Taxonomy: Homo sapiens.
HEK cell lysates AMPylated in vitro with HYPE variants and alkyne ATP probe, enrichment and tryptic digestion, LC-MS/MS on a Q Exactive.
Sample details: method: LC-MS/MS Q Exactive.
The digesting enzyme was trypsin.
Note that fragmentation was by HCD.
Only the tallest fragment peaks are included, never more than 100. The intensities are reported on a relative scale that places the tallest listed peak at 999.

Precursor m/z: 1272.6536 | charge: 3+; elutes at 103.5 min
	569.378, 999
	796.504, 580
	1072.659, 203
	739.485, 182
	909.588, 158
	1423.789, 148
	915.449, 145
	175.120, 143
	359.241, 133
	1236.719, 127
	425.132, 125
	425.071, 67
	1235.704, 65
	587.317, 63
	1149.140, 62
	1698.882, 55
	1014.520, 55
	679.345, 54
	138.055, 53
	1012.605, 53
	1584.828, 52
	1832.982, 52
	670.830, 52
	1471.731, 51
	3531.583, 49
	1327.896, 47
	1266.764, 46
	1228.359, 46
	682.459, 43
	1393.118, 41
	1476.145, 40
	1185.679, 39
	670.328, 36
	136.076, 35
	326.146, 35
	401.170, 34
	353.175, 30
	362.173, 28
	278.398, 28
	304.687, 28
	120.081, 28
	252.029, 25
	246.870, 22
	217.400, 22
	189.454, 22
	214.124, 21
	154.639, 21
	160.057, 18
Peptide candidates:
* RMWINVDVQNTIIDGEVFDFSTYYLGGIPIAIR: 99%
Molecular formula: C176H267N43O50S | Calculated monoisotopic mass: 3814.9393 Da | Precursor mass error: -0.1 ppm | Matched intensity: 74% | Neutral mass: 3814.939 Da | Residues whose order the peaks leave open: R1-I4, N5-D7, Q9-T11, I12-D14, G15-V17, F18-F20, S21-T22, P29-I30, A31-I32
Ions assigned: y5 569.378, y8 796.504, y10 1072.659, y7 739.485, y9 909.588, y13 1423.789, b7 915.449, y1 175.120, y3 359.241, y11 1235.704, b4 587.317, b14 1698.882, b8 1014.520, b11++ 679.345, y16 1832.982, b11-NH3++ 670.830, y6 682.459, b11-H2O++ 670.328, immonium Y 136.076, internal-DGEV 401.170, internal-VFD 362.173, immonium F 120.081